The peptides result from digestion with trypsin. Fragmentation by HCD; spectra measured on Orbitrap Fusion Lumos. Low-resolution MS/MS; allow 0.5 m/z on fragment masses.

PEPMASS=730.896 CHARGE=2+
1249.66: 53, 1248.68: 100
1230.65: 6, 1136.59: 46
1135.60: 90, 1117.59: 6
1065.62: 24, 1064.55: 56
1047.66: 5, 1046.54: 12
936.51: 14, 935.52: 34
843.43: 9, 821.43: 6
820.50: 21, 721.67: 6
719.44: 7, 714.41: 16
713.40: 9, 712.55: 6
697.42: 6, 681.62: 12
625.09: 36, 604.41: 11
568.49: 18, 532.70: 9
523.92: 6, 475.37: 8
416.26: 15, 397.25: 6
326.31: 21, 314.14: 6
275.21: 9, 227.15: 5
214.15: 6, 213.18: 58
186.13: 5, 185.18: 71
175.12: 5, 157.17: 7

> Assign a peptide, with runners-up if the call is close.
{"VILAEDTDESIKK": "99%"}

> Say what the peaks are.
{"y11": 1248.68, "y10": 1135.60, "a2": 185.18, "b2": 213.18, "y9": 1064.55, "y11 M+1": 1249.66, "y10 M+1": 1136.59, "y11²⁺": 625.09, "y8": 935.52, "y9 M+1": 1065.62, "b3": 326.31, "y7": 820.50, "y10²⁺": 568.49, "a7": 714.41, "y8 M+1": 936.51, "y12²⁺": 681.62, "y9-H2O": 1046.54, "y5": 604.41, "y2": 275.21, "y9²⁺": 532.70, "y4": 475.37, "y6": 719.44, "y11-H2O": 1230.65, "y10-H2O": 1117.59, "b4": 397.25, "y7 M+1": 821.43, "y9-H2O²⁺": 523.92, "y9-H2O M+1": 1047.66}

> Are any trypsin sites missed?
It contains 1, located after K12.

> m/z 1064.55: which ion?
Peak at m/z 1064.55, assigned y9: the last 9 residues (EDTDESIKK), charge 1+.

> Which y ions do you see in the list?
y2, y4, y5, y6, y7, y8, y9, y10, y11 and y12.

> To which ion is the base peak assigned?
The peak at m/z 1248.68 is y11: the last 11 residues (LAEDTDESIKK), charge 1+.